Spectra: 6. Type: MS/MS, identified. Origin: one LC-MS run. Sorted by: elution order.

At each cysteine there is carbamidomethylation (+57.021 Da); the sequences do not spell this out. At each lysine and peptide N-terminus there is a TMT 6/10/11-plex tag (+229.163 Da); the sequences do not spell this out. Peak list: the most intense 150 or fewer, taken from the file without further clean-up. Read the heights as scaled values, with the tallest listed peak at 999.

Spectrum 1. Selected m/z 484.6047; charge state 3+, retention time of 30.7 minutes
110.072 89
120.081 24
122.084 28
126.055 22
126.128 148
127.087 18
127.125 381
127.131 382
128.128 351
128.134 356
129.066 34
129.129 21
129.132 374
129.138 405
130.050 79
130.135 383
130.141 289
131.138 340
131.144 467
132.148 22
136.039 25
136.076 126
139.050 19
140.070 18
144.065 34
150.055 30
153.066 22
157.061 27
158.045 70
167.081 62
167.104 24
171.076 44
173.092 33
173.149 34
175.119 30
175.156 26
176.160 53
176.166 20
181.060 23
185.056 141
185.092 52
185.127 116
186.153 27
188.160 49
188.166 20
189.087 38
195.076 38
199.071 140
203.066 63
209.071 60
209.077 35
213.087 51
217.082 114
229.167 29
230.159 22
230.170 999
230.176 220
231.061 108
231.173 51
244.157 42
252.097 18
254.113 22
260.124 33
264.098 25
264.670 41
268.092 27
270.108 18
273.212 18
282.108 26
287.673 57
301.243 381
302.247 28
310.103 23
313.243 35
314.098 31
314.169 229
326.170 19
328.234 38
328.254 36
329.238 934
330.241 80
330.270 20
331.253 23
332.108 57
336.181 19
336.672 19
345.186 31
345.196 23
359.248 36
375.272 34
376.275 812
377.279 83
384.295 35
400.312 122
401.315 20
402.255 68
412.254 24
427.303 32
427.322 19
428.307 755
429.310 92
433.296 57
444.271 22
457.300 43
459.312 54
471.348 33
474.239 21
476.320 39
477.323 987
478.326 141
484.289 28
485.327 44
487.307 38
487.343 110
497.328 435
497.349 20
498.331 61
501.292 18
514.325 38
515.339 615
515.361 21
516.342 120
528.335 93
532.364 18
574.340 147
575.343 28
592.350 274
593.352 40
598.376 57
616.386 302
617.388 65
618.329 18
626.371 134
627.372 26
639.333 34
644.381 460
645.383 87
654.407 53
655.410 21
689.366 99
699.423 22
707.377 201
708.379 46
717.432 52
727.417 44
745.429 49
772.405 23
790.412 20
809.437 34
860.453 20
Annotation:
y1	376.275
y2	477.323
y3	592.350
y4	707.377
b1	329.238
b2	428.307
b3	515.339
b4	644.381
b5	745.429
b6	860.453
y1-NH3	359.248
y2-H2O	459.312
y2-H2O^2	230.159
y3-H2O	574.340
y3-H2O^2	287.673
y4-H2O	689.366
y4-H2O^2	345.186
y5-H2O	790.412
b3-H2O	497.328
b4-H2O	626.371
b5-H2O	727.417
a1	301.243
a2	400.312
a3	487.343
a4	616.386
a5	717.432
int SE-CO	189.087
int SE-H2O	199.071
int N(+0.98)D-CO	203.066
int SE	217.082
int N(+0.98)D	231.061
int TN(+0.98)D-H2O	314.098
int TN(+0.98)D	332.108
cleaved tag	230.170
reporter	126.128
reporter	127.125
reporter	127.131
reporter	128.128
reporter	128.134
reporter	129.129
reporter	129.132
reporter	129.138
reporter	130.135
reporter	130.141
reporter	131.138
reporter	131.144
reporter 13C	132.148
cleaved tag 13C	231.173
a1 13C	302.247
b1 13C	330.241
y1 13C	377.279
a2 13C	401.315
b2 13C	429.310
y2 13C	478.326
b3-H2O 13C	498.331
b3 13C	516.342
y3-H2O 13C	575.343
y3 13C	593.352
a4 13C	617.388
b4-H2O 13C	627.372
b4 13C	645.383
y4 13C	708.379
Possible peptides:
* VVSETN(+0.98)DTK | very high, 99%
Bond coverage: 8 of 8
Neutral mass: 1450.792 Da

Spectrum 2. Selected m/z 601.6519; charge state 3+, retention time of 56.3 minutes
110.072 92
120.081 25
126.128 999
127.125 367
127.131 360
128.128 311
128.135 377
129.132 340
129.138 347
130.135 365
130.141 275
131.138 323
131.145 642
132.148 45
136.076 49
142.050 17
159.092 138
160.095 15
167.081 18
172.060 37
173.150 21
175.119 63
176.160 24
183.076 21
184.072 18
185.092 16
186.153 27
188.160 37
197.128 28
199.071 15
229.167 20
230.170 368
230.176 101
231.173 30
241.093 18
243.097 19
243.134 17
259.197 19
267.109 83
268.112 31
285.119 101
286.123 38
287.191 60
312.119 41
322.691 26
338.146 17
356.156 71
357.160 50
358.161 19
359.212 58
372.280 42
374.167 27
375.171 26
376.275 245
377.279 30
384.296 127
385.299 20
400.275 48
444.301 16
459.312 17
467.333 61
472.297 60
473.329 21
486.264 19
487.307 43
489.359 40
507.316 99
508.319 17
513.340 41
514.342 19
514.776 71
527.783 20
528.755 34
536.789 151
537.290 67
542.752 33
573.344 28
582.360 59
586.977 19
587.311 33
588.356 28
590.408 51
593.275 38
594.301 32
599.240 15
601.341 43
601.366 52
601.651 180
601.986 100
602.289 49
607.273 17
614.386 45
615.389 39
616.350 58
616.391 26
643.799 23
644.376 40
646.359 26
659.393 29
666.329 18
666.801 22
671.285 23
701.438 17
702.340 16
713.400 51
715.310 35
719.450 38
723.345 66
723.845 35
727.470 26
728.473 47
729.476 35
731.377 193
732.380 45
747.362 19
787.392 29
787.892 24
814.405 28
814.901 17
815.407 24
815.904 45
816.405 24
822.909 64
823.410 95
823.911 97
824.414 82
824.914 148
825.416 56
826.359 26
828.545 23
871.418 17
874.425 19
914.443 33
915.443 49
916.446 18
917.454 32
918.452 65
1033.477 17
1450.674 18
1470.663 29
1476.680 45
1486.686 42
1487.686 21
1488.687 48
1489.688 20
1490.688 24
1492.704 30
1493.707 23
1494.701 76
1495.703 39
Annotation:
y1	376.275
y2	489.359
y3	590.408
y4	719.450
y6^2	486.264
y7^2	536.789
y8^2	594.301
y10^2	702.340
b1	287.191
b2	400.275
b3	487.307
b4	616.350
b5	731.377
y4-H2O	701.438
y7-H2O^2	527.783
a1	259.197
a2	372.280
a3	459.312
a4	588.356
p^3	601.651
cleaved tag	230.170
reporter	126.128
reporter	127.125
reporter	127.131
reporter	128.128
reporter	128.135
reporter	129.132
reporter	129.138
reporter	130.135
reporter	130.141
reporter	131.138
reporter	131.145
reporter 13C	132.148
cleaved tag 13C	231.173
y1 13C	377.279
y7^2 13C	537.290
p^3 13C	601.986
b5 13C	732.380
Possible peptides:
* GLSEDTTEETLK plus a sodium ion in place of a proton (+21.982 Da), site not determined | high, 90%
Neutral mass: 1801.934 Da

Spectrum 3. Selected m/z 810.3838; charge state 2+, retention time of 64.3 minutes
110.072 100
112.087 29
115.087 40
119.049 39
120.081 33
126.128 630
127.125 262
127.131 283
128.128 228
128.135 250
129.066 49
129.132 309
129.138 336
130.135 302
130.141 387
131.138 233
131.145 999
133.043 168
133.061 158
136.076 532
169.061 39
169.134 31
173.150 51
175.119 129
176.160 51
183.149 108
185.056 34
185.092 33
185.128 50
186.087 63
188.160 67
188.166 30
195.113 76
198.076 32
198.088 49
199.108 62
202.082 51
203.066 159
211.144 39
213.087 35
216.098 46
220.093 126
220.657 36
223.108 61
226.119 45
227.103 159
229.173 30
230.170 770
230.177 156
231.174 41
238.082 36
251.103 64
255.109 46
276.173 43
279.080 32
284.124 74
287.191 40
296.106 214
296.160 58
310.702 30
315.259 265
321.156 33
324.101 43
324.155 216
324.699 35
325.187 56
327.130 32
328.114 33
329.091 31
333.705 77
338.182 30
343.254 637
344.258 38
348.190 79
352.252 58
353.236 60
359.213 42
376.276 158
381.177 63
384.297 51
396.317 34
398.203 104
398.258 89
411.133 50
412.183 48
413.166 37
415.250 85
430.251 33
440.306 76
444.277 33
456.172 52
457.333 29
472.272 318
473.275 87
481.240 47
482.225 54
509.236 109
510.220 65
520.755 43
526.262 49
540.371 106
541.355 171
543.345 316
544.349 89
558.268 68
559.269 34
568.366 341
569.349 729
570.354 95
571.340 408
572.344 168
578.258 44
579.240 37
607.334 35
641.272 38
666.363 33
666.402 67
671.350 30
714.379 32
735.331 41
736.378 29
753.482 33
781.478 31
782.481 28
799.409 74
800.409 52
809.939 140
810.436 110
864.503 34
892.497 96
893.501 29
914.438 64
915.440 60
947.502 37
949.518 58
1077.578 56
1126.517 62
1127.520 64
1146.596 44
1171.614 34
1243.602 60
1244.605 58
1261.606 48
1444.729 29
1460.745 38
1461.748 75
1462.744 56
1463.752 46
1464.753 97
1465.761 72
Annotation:
y1	133.061
y2	220.093
b1	343.254
b2	440.306
b3	569.349
b4	666.402
b6	892.497
b7	949.518
b8	1077.578
y2-H2O	202.082
y2-NH3	203.066
a1	315.259
a3	541.355
a6	864.503
int PEG	284.124
int PQ(+0.98)P	324.155
int PPEG	381.177
int CYS	411.133
int PEGQ	412.183
int PPEGQ	509.236
immonium C(cam)	133.043
immonium Y	136.076
cleaved tag	230.170
reporter	126.128
reporter	127.125
reporter	127.131
reporter	128.128
reporter	128.135
reporter	129.132
reporter	129.138
reporter	130.135
reporter	130.141
reporter	131.138
reporter	131.145
cleaved tag 13C	231.174
b1 13C	344.258
b3 13C	570.354
b6 13C	893.501
Possible peptides:
* LPQ(+0.98)PPEGQCYSN | high, 95%
Bond coverage: 9 of 11
Neutral mass: 1618.753 Da

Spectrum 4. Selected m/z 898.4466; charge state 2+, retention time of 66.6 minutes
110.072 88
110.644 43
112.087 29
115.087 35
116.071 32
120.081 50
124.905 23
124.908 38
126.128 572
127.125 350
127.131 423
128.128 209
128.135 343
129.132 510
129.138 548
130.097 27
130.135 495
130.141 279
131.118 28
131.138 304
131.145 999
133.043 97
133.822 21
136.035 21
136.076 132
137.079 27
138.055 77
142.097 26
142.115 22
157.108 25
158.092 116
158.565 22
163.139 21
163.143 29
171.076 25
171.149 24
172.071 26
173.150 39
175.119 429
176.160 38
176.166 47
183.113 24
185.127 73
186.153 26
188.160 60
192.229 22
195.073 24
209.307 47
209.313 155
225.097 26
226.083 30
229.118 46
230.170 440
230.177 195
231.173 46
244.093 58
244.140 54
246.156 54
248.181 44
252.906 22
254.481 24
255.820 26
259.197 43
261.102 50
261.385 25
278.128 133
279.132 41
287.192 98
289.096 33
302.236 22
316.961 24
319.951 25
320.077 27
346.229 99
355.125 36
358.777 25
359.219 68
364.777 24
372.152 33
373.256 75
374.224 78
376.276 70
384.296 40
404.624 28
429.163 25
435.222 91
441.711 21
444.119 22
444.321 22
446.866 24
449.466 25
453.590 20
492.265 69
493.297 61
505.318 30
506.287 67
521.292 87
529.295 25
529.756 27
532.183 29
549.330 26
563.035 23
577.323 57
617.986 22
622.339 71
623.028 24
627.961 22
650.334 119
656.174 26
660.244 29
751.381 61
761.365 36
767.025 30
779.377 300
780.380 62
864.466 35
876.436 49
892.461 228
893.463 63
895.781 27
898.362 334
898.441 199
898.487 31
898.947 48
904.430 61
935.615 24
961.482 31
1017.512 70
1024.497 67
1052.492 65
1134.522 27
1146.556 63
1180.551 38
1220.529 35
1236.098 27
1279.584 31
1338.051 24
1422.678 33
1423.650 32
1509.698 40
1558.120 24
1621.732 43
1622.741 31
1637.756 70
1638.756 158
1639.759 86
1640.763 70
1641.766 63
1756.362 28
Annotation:
y1	175.119
y3	373.256
y7	904.430
y8	1017.512
y9	1146.556
y11	1422.678
y12	1509.698
b1	287.192
b2	374.224
b3	521.292
b4	650.334
b5	779.377
b6	892.461
b7	1052.492
b8	1180.551
y1-H2O	157.108
y1-NH3	158.092
b5-H2O	761.365
a1	259.197
a2	346.229
a3	493.297
a4	622.339
a5	751.381
a6	864.466
a7	1024.497
p^2	898.441
int QNQ(+0.98)	372.152
int CQNQ(+0.98)	532.183
immonium R-NH3	112.087
immonium F	120.081
immonium C(cam)	133.043
cleaved tag	230.170
reporter	126.128
reporter	127.125
reporter	127.131
reporter	128.128
reporter	128.135
reporter	129.132
reporter	129.138
reporter	130.135
reporter	130.141
reporter	131.138
reporter	131.145
cleaved tag 13C	231.173
b5 13C	780.380
b6 13C	893.463
p^2 13C	898.947
Possible peptides:
* GSFEELCQNQ(+0.98)VVR | high, 85%
* GSFEELCQN(+0.98)QVVR | very low, 10%
Bond coverage: 10 of 12
Neutral mass: 1794.879 Da

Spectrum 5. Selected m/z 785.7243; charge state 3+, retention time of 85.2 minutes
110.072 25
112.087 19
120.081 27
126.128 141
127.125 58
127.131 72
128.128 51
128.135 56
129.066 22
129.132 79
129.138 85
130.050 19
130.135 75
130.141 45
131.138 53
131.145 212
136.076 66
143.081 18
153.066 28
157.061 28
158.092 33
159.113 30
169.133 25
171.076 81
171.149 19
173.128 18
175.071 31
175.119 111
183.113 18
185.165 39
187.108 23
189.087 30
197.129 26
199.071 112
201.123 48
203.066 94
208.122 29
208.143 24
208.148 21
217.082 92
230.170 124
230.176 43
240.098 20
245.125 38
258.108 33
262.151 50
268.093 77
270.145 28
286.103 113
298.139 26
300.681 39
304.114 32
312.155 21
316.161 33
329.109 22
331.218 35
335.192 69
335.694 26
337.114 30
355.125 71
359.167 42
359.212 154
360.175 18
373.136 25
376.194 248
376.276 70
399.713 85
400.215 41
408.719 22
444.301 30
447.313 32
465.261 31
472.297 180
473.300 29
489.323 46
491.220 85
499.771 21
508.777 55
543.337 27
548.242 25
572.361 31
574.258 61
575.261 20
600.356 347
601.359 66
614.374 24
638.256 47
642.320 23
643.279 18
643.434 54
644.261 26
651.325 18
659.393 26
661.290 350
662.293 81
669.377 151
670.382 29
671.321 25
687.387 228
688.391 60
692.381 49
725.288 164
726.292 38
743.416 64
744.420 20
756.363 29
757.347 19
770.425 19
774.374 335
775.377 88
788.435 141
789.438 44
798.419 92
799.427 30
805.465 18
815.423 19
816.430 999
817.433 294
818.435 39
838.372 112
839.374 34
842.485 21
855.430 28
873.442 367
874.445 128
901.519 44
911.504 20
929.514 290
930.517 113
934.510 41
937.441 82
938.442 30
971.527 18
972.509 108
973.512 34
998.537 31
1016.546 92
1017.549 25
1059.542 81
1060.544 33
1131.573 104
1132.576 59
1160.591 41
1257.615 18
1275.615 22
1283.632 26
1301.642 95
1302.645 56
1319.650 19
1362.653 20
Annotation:
y1	175.119
y2	262.151
y3	376.194
y4	491.220
y5	638.256
y6	725.288
y7	838.372
y8	937.441
b1	359.212
b2	472.297
b3	600.356
b4	687.387
b5	816.430
b6	929.514
b7	1016.546
b8	1131.573
b10	1319.650
y1-NH3	158.092
y2-NH3	245.125
y3-NH3	359.167
y5-CH4SO	574.258
y6-CH4SO	661.290
y7-CH4SO	774.374
y8-CH4SO	873.442
y9-CH4SO	972.509
y10-CH4SO	1059.542
y11-CH4SO	1160.591
y12-CH4SO	1275.615
y13-CH4SO	1362.653
b4-H2O	669.377
b5-H2O	798.419
b6-H2O	911.504
b7-H2O	998.537
b10-H2O	1301.642
a1	331.218
a2	444.301
a3	572.361
a4	659.393
a5	788.435
a6	901.519
int SV-CO	159.113
int TS-H2O	171.076
int IS-CO	173.128
int SD-CO	175.071
int IS-H2O	183.113
int SV	187.108
int TS	189.087
int SQ(+0.98)-H2O	199.071
int IS	201.123
int SD	203.066
int SQ(+0.98)	217.082
int SDT-H2O	286.103
int SDT	304.114
immonium R-NH3	112.087
cleaved tag	230.170
reporter	126.128
reporter	127.125
reporter	127.131
reporter	128.128
reporter	128.135
reporter	129.132
reporter	129.138
reporter	130.135
reporter	130.141
reporter	131.138
reporter	131.145
b2 13C	473.300
y5-CH4SO 13C	575.261
b3 13C	601.359
y6-CH4SO 13C	662.293
b4-H2O 13C	670.382
b4 13C	688.391
y6 13C	726.292
y7-CH4SO 13C	775.377
a5 13C	789.438
b5-H2O 13C	799.427
b5 13C	817.433
b5 13C2	818.435
y7 13C	839.374
y8-CH4SO 13C	874.445
b6 13C	930.517
y8 13C	938.442
y9-CH4SO 13C	973.512
b7 13C	1017.549
y10-CH4SO 13C	1060.544
b8 13C	1132.576
b10-H2O 13C	1302.645
Possible peptides:
* ELQSQ(+0.98)ISDTSVVLSM(+15.99)DNSR | very high, 99%
Bond coverage: 17 of 18
Neutral mass: 2354.151 Da

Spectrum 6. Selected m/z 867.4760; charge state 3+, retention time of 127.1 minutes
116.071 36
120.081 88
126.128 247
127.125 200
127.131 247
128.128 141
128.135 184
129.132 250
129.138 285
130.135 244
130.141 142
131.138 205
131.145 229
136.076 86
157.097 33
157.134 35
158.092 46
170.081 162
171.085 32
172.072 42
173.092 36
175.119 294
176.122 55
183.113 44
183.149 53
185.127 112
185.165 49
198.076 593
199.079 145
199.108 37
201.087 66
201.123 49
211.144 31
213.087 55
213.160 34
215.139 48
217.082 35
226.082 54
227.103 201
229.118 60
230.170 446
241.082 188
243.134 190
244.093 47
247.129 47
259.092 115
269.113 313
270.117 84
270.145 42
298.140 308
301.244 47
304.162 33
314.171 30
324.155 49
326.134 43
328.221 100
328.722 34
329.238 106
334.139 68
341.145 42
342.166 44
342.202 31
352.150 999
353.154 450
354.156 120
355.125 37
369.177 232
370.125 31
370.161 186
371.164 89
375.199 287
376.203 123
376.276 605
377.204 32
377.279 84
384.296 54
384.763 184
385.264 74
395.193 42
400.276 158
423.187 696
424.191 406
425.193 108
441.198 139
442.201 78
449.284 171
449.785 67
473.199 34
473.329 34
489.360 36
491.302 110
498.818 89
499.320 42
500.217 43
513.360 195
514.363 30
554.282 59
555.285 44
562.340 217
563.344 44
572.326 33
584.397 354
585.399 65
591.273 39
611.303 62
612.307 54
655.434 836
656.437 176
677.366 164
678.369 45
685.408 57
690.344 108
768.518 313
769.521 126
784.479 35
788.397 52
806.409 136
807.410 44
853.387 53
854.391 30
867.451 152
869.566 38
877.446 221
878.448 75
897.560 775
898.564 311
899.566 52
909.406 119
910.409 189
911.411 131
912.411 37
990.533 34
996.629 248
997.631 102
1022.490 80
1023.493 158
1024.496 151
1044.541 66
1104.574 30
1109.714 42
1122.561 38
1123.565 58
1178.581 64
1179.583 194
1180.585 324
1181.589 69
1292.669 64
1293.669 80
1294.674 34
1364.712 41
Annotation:
y1	376.276
y2	491.302
y3	562.340
y4	677.366
y5	806.409
y6	877.446
y7	990.533
y8	1104.574
b1	329.238
b2	400.276
b3	513.360
b4	584.397
b5	655.434
b6	768.518
b7	897.560
b8	996.629
b9	1109.714
y5-H2O	788.397
y5-NH3^2	395.193
a1	301.244
a7	869.566
int ALE	314.171
int LEV	342.202
cleaved tag	230.170
reporter	126.128
reporter	127.125
reporter	127.131
reporter	128.128
reporter	128.135
reporter	129.132
reporter	129.138
reporter	130.135
reporter	130.141
reporter	131.138
reporter	131.145
y1 13C	377.279
b3 13C	514.363
y3 13C	563.344
b4 13C	585.399
b5 13C	656.437
y4 13C	678.369
b6 13C	769.521
y5 13C	807.410
y6 13C	878.448
b7 13C	898.564
b7 13C2	899.566
b8 13C	997.631
Possible peptides:
* VAIAALEVLEEENLAEN(+0.98)ADK | very high, 99%
Bond coverage: 17 of 19
Neutral mass: 2599.406 Da

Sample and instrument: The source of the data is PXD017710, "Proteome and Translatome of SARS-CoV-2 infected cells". The origin of the sample is Homo sapiens. Conditions of this sample: run type: fraction series; material: cells; fraction: 2. Peptides were produced with trypsin as the protease. Fragmentation was carried out by HCD, with Q Exactive HF as the instrument.